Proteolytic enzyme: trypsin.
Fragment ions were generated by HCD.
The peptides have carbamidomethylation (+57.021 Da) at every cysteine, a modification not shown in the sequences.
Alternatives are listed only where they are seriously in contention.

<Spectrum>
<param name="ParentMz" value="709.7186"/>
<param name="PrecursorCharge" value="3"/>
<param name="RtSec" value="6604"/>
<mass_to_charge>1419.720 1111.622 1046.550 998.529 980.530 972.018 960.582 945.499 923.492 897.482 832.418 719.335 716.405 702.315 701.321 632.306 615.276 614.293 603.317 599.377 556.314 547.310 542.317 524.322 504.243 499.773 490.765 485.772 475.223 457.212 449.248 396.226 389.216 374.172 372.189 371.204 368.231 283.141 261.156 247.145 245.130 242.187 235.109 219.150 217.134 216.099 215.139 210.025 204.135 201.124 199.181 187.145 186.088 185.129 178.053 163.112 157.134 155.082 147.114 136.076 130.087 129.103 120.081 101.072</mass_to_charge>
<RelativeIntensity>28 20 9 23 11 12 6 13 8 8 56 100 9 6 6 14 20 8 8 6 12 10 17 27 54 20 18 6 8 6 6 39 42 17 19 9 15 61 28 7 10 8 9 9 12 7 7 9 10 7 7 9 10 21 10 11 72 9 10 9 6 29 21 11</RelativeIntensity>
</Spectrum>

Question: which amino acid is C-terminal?
That is lysine (K).

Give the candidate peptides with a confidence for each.
ALPGQLKPFETLLSQN(+0.98)QGGK
Confidence: 98%
Next best: nothing close

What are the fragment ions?
101.07 is imm Q, 120.08 is imm F, 129.10 is y1-H2O, 130.09 is y1-NH3, 147.11 is y1, 155.08 is internal PG, 157.13 is a2, 185.13 is b2, 186.09 is internal GQ, 187.15 is internal TL-CO, 201.12 is internal LS, 204.14 is y2, 215.14 is internal TL, 216.10 is internal SQ, 217.13 is internal PF-CO, 242.19 is internal LK, 245.13 is internal PF, 261.16 is y3, 283.14 is internal PGQ, 371.20 is y4-H2O, 372.19 is y4-NH3, 374.17 is internal PFE, 389.22 is y4, 396.23 is internal LPGQ, 449.25 is b5-H2O, 475.22 is internal PFET, 504.24 is y5, 524.32 is internal PGQLK, 615.28 is y6-NH3, 632.31 is y6, 701.32 is y7-H2O, 702.32 is y7-NH3, 719.34 is y7, 832.42 is y8, 923.49 is y17^2, 945.50 is y9, 972.02 is y18^2, 1046.55 is y10, 1419.72 is y13